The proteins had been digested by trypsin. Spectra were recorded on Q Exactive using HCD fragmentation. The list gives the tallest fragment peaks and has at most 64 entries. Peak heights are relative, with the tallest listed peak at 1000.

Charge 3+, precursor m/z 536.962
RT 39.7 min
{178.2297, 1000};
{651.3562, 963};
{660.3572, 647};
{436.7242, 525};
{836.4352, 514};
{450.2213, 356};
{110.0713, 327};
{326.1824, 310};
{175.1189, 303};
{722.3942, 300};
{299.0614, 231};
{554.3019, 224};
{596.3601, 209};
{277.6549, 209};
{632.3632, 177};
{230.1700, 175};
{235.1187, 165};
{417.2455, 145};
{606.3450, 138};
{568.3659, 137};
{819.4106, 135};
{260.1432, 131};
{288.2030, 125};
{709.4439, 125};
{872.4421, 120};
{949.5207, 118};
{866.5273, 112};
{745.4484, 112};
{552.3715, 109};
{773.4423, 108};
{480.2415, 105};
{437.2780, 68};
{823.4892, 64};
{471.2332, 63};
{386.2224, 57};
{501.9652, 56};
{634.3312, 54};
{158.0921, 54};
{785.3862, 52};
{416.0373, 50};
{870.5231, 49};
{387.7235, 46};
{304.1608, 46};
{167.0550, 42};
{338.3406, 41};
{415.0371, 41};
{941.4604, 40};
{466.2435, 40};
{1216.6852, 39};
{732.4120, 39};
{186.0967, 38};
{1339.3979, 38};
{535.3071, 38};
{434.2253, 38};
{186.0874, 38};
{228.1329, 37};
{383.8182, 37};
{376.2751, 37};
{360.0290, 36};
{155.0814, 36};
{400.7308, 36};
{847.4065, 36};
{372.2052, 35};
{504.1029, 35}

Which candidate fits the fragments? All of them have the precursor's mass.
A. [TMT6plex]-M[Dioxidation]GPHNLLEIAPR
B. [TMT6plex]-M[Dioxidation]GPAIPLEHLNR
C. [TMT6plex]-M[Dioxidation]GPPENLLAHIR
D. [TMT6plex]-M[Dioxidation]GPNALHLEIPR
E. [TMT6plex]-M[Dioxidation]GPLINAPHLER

E fits best.

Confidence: good
Explained peaks:
y5	651.3562
b4	660.3572
y7	836.4352
b2	450.2213
imm H	110.0713
y5²⁺	326.1824
y1	175.1189
y6	722.3942
y4	554.3019
y4²⁺	277.6549
a4	632.3632
whole tag	230.1700
internal PH	235.1187
y3	417.2455
y7-NH3	819.4106
y8	949.5207
a5	745.4484
b5	773.4423
y5-NH3	634.3312
y1-NH3	158.0921
y2	304.1608
y11	1216.6852
internal NA	186.0874
internal IN	228.1329
internal GP	155.0814